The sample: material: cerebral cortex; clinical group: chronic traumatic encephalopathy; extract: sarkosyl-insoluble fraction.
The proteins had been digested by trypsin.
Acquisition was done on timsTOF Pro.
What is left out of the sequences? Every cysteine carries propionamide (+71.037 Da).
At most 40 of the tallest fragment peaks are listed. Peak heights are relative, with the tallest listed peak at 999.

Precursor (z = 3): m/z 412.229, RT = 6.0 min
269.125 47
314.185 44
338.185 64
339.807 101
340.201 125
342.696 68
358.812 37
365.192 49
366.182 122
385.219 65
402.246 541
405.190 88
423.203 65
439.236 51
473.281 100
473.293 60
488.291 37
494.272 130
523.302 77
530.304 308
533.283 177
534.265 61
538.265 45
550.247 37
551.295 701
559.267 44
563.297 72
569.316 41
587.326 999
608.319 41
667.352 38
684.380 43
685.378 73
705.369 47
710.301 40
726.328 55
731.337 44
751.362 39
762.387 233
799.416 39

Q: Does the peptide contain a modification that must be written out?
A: No reportable modification.

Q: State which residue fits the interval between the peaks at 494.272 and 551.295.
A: Gap: 57.023 | Match: glycine (G) | Residue mass: 57.021

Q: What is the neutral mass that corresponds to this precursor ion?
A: Applying (m/z − 1.00728) × 3 yields 1233.665 Da.

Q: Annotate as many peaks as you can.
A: 587.326: y7, 551.295: b7, 402.246: y4, 530.304: y6, 762.387: b10, 533.283: b7-H2O, 494.272: b6, 340.201: b4, 473.281: y5, 523.302: a7, 342.696: y8++, 423.203: internal PGGPGG, 385.219: y4-NH3, 534.265: b7-NH3, 269.125: internal GPGG, 705.369: b9, 684.380: y8, 667.352: y8-NH3

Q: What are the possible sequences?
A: KGPGPGGPGGAGVAR, probability 99%

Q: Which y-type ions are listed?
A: y4, y5, y6, y7 and y8.